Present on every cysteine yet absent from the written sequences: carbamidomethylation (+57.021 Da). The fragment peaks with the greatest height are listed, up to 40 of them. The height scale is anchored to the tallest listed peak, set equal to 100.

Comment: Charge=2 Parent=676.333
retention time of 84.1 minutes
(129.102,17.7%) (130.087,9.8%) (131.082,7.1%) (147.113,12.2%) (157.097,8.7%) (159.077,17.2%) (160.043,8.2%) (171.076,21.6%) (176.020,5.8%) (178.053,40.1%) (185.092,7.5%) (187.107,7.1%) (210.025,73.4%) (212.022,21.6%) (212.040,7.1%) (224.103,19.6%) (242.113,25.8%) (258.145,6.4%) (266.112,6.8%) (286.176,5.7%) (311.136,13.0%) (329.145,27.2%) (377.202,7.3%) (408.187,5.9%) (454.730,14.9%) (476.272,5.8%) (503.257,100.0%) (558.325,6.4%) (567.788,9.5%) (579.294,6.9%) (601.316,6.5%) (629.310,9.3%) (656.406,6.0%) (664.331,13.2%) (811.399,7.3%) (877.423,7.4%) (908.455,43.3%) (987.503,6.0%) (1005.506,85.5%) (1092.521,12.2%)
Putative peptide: GTTSPPFGMVTEK
Certainty: confident, 99%
PTMs: none; Formula: C59H94N14O20S; Calculated monoisotopic mass: 1350.6490 Da; Bond coverage: 8 of 12; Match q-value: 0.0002; Measured neutral mass: 1350.651 Da
Ion assignments: 147.113 y1+ | 377.202 y3+ | 476.272 y4+ | 664.331 y6+ | 811.399 y7+ | 908.455 y8+ | 454.730 y8++ | 1005.506 y9+ | 503.257 y9++ | 159.077 b2+ | 129.102 y1-H2O+ | 130.087 y1-NH3+ | 258.145 y2-H2O+ | 987.503 y9-H2O+ | 242.113 b3-H2O+ | 329.145 b4-H2O+ | 131.082 a2+ | 157.097 internal SP-CO | 185.092 internal SP | 629.310 internal PPFGMV

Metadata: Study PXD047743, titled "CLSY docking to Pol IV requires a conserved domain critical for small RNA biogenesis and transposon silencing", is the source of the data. The sample comes from Arabidopsis thaliana. Experimental condition: material: flowers, immunoprecipitated. Proteolysis was carried out with trypsin. Measured on Q Exactive.